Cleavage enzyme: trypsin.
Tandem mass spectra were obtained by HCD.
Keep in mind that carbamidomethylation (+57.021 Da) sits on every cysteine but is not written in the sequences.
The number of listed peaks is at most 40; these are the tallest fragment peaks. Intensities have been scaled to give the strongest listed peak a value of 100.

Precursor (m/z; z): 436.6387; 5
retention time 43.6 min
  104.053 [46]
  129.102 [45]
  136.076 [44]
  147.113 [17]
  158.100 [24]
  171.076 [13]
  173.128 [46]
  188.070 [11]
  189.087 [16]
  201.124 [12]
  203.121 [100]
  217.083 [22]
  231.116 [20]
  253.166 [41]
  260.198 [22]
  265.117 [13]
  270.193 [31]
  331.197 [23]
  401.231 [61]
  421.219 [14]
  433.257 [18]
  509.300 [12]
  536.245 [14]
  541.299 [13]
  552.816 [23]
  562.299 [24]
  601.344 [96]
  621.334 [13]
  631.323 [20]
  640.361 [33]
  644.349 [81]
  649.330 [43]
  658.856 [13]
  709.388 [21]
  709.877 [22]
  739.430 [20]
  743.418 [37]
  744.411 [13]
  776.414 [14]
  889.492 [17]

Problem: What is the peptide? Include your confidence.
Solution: IRYESLTDPSKLDSGKELK
Estimated confidence: 99%

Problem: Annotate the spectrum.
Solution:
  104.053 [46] unknown
  129.102 [45] y1-H2O
  136.076 [44] imm. Y
  147.113 [17] y1
  158.100 [24] unknown
  171.076 [13] unknown
  173.128 [46] int(SL-CO)
  188.070 [11] unknown
  189.087 [16] int(ES-CO)
  201.124 [12] int(SL)
  203.121 [100] unknown
  217.083 [22] int(ES)
  231.116 [20] unknown
  253.166 [41] b2-NH3
  260.198 [22] y2
  265.117 [13] unknown
  270.193 [31] b2
  331.197 [23] y6²⁺
  401.231 [61] y11³⁺
  421.219 [14] unknown
  433.257 [18] b3
  509.300 [12] y9²⁺
  536.245 [14] int(RYES)
  541.299 [13] int(PSKLD)
  552.816 [23] y10²⁺
  562.299 [24] b4
  601.344 [96] y11²⁺
  621.334 [13] a5
  631.323 [20] b5-H2O
  640.361 [33] unknown
  644.349 [81] unknown
  649.330 [43] b5
  658.856 [13] y12²⁺
  709.388 [21] y13²⁺
  709.877 [22] unknown
  739.430 [20] unknown
  743.418 [37] unknown
  744.411 [13] b6-H2O
  776.414 [14] y7
  889.492 [17] y8

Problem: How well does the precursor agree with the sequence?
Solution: Calculated m/z 436.6379 implies an error of +1.8 ppm.

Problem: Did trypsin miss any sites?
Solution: Yes; the enzyme missed 3, after R2, K11 and K16.